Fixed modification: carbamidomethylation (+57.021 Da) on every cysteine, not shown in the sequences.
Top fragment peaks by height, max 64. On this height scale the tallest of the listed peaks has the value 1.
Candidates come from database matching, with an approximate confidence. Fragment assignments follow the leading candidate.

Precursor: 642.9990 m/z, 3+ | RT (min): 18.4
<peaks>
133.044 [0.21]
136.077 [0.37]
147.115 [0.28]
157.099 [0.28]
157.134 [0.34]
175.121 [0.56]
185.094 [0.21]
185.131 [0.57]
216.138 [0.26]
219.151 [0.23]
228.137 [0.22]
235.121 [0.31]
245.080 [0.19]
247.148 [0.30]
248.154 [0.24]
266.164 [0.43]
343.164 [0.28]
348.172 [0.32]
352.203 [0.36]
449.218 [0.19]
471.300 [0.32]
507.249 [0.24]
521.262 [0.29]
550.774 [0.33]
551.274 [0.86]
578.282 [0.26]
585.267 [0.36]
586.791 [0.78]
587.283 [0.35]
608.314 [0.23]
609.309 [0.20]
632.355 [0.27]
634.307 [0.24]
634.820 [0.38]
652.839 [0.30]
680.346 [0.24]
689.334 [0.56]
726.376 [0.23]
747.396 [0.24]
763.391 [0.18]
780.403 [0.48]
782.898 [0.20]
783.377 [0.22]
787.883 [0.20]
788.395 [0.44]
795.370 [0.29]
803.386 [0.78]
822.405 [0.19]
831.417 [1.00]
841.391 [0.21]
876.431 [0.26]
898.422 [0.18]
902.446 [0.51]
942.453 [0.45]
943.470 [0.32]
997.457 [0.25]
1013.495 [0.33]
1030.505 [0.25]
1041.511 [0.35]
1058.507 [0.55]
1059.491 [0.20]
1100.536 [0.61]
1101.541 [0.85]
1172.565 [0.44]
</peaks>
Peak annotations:
175.121 y1
632.355 y5
876.431 y7
1013.495 y8
507.249 y8^2
1100.536 y9
831.417 y14^2
266.164 b2
822.405 y14-H2O^2
248.154 b2-H2O
Candidates, best first:
1) HKPHDVISHEDGTLWR	strong, 90%
PTMs: none
Molecular formula: C85H127N27O25
Bond coverage: 6 of 15
From protein: Nucleoporin NUP188 (NUP188, Q5SRE5)
Residues: 480-495
Taxon: Homo sapiens
Stretches of unproven order: H1-K2, P3-I7, E10-D11, G12-W15

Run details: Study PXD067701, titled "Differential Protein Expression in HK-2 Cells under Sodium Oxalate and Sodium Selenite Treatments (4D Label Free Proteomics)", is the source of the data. Sample from Homo sapiens. Conditions of this sample: strain: HK-2; material: cells. The enzyme used for digestion was trypsin. The spectra come from Q Exactive, and fragmentation was by HCD.